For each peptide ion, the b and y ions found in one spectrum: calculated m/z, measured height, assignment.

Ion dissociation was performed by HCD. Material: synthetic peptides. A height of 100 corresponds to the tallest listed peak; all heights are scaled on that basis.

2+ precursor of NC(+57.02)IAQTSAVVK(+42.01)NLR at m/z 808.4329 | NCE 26
(175.119,5) = y1
(275.081,84) = b2
(288.203,4) = y2
(388.165,66) = b3
(402.246,14) = y3
(459.202,30) = b4
(572.352,25) = y4
(587.261,9) = b5
(671.420,32) = y5
(688.308,10) = b6
(751.411,2) = y13^2+
(770.488,24) = y6
(775.340,2) = b7
(841.525,26) = y7
(846.377,3) = b8
(928.557,59) = y8
(945.446,5) = b9
(1029.605,73) = y9
(1044.514,2) = b10
(1157.664,62) = y10
(1214.620,2) = b11
(1228.701,100) = y11
(1341.785,28) = y12

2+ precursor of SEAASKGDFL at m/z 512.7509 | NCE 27
(132.102,13) = y1
(217.082,80) = b2
(279.170,5) = y2
(288.119,23) = b3
(359.156,3) = b4
(446.188,1) = b5
(579.314,9) = y5
(666.346,30) = y6
(737.383,36) = y7
(746.332,9) = b8
(808.420,100) = y8
(893.400,10) = b9
(937.463,1) = y9

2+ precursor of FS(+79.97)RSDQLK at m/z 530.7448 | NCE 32
(147.113,100) = y1
(260.197,29) = y2
(373.711,4) = y6^2+
(388.255,33) = y3
(503.282,4) = y4
(590.314,11) = y5

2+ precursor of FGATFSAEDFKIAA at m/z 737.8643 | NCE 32
(161.092,19) = y2
(205.097,100) = b2
(274.176,4) = y3
(276.134,45) = b3
(377.182,27) = b4
(402.271,25) = y4
(524.250,4) = b5
(549.340,12) = y5
(664.366,4) = y6
(793.409,7) = y7
(811.362,3) = b8
(864.446,10) = y8
(926.389,10) = b9
(951.478,29) = y9
(1073.457,3) = b10
(1098.547,13) = y10
(1199.594,8) = y11
(1314.636,4) = b12

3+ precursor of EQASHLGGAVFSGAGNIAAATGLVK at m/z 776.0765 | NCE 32
(147.113,9) = y1
(246.181,8) = y2
(258.108,6) = b2
(329.146,2) = b3
(359.265,4) = y3
(416.287,13) = y4
(426.204,7) = b9^2+
(475.738,9) = b10^2+
(479.290,4) = y10^2+
(517.334,19) = y5
(549.272,6) = b11^2+
(553.237,7) = b5
(588.372,22) = y6
(592.788,3) = b12^2+
(621.299,4) = b13^2+
(656.818,4) = b14^2+
(659.409,39) = y7
(666.321,11) = b6
(685.328,3) = b15^2+
(723.342,5) = b7
(730.446,100) = y8
(742.350,2) = b16^2+
(780.363,5) = b8
(798.892,8) = b17^2+
(843.530,19) = y9
(851.401,36) = b9
(905.448,3) = b20^2+
(950.469,50) = b10
(957.573,13) = y10
(984.482,2) = b22^2+
(1014.594,30) = y11
(1085.631,6) = y12
(1097.537,14) = b11
(1142.653,13) = y13
(1184.569,4) = b12
(1229.685,14) = y14
(1241.591,3) = b13
(1312.628,4) = b14
(1369.650,3) = b15
(1376.753,3) = y15
(1483.692,4) = b16

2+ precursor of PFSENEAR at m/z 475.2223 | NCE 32
(175.119,6) = y1
(245.128,14) = b2
(246.156,13) = y2
(332.160,4) = b3
(375.199,2) = y3
(461.203,1) = b4
(489.242,11) = y4
(618.284,9) = y5
(705.316,100) = y6
(852.385,69) = y7

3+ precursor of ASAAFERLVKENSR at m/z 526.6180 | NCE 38
(159.076,32) = b2
(175.119,14) = y1
(230.114,9) = b3
(262.151,4) = y2
(301.151,2) = b4
(317.169,3) = y5^2+
(376.194,16) = y3
(501.296,19) = y8^2+
(505.237,16) = y4
(565.817,17) = y9^2+
(633.331,21) = y5
(639.352,64) = y10^2+
(674.870,100) = y11^2+
(702.367,8) = b13^2+
(710.389,93) = y12^2+
(732.400,9) = y6
(753.905,57) = y13^2+
(845.484,9) = y7

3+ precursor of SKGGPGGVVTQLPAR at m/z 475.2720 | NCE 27
(172.108,10) = y3^2+
(175.119,8) = y1
(216.134,9) = b2
(228.650,3) = y4^2+
(246.156,1) = y2
(271.140,1) = b7^2+
(292.679,4) = y5^2+
(320.674,4) = b8^2+
(330.177,1) = b4
(343.209,100) = y3
(370.208,6) = b9^2+
(392.737,4) = y7^2+
(420.732,7) = b10^2+
(456.293,58) = y4
(484.251,2) = b6
(484.762,4) = b11^2+
(541.273,28) = b7
(547.819,2) = y11^2+
(584.352,55) = y5
(625.349,2) = b14^2+
(640.341,85) = b8
(685.399,91) = y6
(739.410,31) = b9
(784.468,27) = y7
(840.457,4) = b10
(968.516,10) = b11

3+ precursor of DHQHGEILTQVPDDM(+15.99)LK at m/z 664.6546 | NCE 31
(147.113,2) = y1
(253.093,6) = b2
(260.197,1) = y2
(352.641,17) = b6^2+
(367.673,27) = y6^2+
(381.152,5) = b3
(407.232,4) = y3
(409.183,29) = b7^2+
(417.207,1) = y7^2+
(465.725,25) = b8^2+
(516.249,17) = b9^2+
(518.211,5) = b4
(522.259,8) = y4
(575.232,1) = b5
(580.278,15) = b10^2+
(629.812,5) = b11^2+
(637.286,4) = y5
(704.275,22) = b6
(734.339,100) = y6
(817.359,28) = b7
(833.407,16) = y7
(930.443,16) = b8
(961.466,5) = y8
(1031.490,4) = b9
(1062.514,5) = y9
(1159.549,5) = b10
(1258.617,2) = b11

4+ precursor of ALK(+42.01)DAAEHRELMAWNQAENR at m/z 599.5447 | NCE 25
(175.119,2) = y1
(185.128,11) = b2
(245.124,2) = y4^2+
(289.162,19) = y2
(309.154,5) = y5^2+
(355.234,7) = b3
(366.175,2) = y6^2+
(418.204,46) = y3
(426.226,2) = b11^3+
(459.215,3) = y7^2+
(469.906,7) = b12^3+
(489.242,72) = y4
(493.586,11) = b13^3+
(555.612,16) = b14^3+
(582.294,2) = b10^2+
(593.626,39) = b15^3+
(617.300,31) = y5
(636.312,12) = b16^3+
(638.836,15) = b11^2+
(704.356,28) = b12^2+
(731.343,18) = y6
(737.684,12) = y18^3+
(739.875,100) = b13^2+
(741.378,12) = b7
(775.378,2) = y19^3+
(832.914,33) = b14^2+
(889.936,30) = b15^2+
(953.965,9) = b16^2+

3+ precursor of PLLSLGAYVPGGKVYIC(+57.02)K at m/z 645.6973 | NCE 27
(147.113,4) = y1
(211.144,60) = b2
(307.143,10) = y2
(324.228,22) = b3
(411.260,11) = b4
(420.228,3) = y3
(434.241,1) = y7^2+
(462.752,2) = y8^2+
(511.279,100) = y9^2+
(524.344,6) = b5
(560.813,8) = y10^2+
(581.366,4) = b6
(583.291,6) = y4
(642.344,5) = y11^2+
(652.403,22) = b7
(677.863,5) = y12^2+
(682.359,5) = y5
(706.374,37) = y13^2+
(762.916,14) = y14^2+
(806.432,35) = y15^2+
(815.466,24) = b8
(862.974,53) = y16^2+
(867.476,2) = y7
(914.535,7) = b9
(919.516,9) = y17^2+
(924.497,6) = y8
(1021.550,84) = y9
(1120.618,6) = y10
(1283.682,3) = y11
(1411.740,1) = y13